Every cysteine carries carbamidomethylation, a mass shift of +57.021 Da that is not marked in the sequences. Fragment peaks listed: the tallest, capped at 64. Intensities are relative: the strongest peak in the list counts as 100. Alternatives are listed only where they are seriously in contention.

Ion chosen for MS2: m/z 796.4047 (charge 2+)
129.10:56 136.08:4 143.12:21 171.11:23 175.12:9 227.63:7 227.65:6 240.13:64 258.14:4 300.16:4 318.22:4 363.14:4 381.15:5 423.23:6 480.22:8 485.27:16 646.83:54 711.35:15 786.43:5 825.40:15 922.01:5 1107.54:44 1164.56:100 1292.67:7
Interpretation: GIEKGPGQSSVEFTR
Chance of being right: 99%
Could also be: none
PTMs: none
Molecular formula: C68H110N20O24
Explained intensity: 79%
Source protein: Lipoprotein (MXAN_0662, Q1DEJ3)
Order taken from the database: G1-I2, P6-Q8, S9-E12, F13-T14
Annotated peaks:
129.10 56 unassigned
136.08 4 unassigned
143.12 21 a2
171.11 23 b2
175.12 9 y1
227.63 7 unassigned
227.65 6 unassigned
240.13 64 internal EK-H2O
258.14 4 internal EK
300.16 4 b3
318.22 4 unassigned
363.14 4 unassigned
381.15 5 unassigned
423.23 6 y3
480.22 8 unassigned
485.27 16 b5
646.83 54 y12²⁺
711.35 15 y13²⁺
786.43 5 unassigned
825.40 15 y7
922.01 5 unassigned
1107.54 44 y10
1164.56 100 y11
1292.67 7 y12

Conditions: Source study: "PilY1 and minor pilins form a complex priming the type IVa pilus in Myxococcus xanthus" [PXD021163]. The material is from Myxococcus xanthus DK 1622. Digested with trypsin. The spectra were recorded on Q Exactive.